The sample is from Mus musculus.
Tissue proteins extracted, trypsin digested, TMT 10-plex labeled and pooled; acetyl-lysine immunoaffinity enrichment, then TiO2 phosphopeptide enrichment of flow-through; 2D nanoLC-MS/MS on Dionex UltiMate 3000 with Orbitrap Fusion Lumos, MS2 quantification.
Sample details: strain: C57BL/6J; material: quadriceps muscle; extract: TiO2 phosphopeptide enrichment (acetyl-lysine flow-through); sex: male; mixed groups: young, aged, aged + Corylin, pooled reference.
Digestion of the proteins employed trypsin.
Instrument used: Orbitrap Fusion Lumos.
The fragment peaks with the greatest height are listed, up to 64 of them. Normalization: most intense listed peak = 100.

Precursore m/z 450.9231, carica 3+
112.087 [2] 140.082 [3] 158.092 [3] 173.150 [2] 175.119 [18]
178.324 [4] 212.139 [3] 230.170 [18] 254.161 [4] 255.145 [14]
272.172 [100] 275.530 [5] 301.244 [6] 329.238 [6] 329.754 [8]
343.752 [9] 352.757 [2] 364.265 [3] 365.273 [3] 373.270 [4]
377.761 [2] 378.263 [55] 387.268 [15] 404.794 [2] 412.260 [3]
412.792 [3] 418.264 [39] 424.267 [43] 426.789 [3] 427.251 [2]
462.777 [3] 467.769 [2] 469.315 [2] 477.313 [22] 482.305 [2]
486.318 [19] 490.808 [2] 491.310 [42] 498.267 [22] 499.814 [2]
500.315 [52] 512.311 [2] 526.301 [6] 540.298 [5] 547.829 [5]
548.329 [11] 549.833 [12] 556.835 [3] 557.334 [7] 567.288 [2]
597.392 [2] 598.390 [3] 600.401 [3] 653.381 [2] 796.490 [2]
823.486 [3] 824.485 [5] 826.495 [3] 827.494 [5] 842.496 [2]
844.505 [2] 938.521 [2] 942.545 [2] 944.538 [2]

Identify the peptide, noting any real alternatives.
(+229.16)-VK(+229.16)S(+79.97)PEPR - 99%

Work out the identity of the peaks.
{"y1": 175.12, "y2": 272.17, "y4": 498.27, "b1": 329.24, "b2++": 343.75, "b3++": 427.25, "b5++": 540.30, "y1-NH3": 158.09, "y2-H2O": 254.16, "y2-NH3": 255.15, "y5-H3PO4": 567.29, "y6-H3PO4++": 462.78, "b3-H3PO4++": 378.26, "b4-H3PO4++": 426.79, "b5-H3PO4++": 491.31, "a1": 301.24, "precursor-H3PO4+++": 418.26, "immonium R-NH3": 112.09, "intact tag": 230.17}